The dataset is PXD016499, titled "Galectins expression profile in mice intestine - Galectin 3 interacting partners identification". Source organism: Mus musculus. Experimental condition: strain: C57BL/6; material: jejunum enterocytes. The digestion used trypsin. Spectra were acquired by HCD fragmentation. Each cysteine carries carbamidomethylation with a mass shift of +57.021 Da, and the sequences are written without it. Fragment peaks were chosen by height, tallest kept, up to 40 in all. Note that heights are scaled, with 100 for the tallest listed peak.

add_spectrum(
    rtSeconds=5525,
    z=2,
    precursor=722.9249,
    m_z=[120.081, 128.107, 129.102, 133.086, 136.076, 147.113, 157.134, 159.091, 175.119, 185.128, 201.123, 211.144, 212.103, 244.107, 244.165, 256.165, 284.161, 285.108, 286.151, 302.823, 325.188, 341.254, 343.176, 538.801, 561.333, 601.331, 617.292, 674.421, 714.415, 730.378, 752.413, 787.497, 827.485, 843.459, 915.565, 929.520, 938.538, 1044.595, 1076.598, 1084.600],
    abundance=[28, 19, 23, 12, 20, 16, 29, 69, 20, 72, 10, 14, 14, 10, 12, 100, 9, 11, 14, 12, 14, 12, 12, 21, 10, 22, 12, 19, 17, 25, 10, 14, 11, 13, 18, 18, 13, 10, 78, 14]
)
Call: LAALPNIYELISK (fairly high)
Mods: none | Molecular formula: C68H113N15O19 | Theoretical neutral mass: 1443.8337 Da | Mass error: +1.1 ppm | Share of listed intensity explained: 54% | Observed mass: 1443.835 Da
Fragment assignments: y1-H2O 129.102; Imm-Y 136.076; y1 147.113; a2 157.134; b2 185.128; int IS 201.123; int LP 211.144; int PN 212.103; b3 256.165; int LPN 325.188; y9²⁺ 538.801; int PNIYE 617.292; prec-NH3²⁺ 714.415; int PNIYEL 730.378; y6 752.413; y9 1076.598